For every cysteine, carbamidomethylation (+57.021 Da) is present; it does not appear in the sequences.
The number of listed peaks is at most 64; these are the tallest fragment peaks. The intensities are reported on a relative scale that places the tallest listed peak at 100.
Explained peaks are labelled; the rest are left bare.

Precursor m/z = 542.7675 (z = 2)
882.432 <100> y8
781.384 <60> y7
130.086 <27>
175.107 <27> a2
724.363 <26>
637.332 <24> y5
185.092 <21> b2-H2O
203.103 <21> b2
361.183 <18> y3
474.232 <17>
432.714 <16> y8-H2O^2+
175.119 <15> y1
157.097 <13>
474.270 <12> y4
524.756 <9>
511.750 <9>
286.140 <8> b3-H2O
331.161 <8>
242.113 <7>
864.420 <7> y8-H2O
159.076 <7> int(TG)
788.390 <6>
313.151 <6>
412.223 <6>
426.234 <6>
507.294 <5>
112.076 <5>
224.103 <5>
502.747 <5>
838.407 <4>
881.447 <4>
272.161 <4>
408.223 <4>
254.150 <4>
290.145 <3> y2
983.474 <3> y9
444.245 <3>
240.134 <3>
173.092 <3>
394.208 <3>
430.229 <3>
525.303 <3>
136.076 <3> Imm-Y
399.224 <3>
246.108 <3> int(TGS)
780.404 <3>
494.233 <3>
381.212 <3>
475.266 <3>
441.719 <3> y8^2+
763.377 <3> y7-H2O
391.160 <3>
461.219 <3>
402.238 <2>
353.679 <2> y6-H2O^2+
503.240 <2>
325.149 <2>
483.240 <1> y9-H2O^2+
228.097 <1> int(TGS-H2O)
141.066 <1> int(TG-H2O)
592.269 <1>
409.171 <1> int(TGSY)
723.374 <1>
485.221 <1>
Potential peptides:
#1 TTTGSYIAN[+0.9840]R (confident)
Calculated mass: 1083.5197 Da; Explained intensity: 61%; Backbone bonds with an ion: 8 of 9; Residues the ladder does not order: G4-S5

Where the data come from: Species sampled: Homo sapiens. Digestion of the proteins employed trypsin. The data were collected using HCD fragmentation.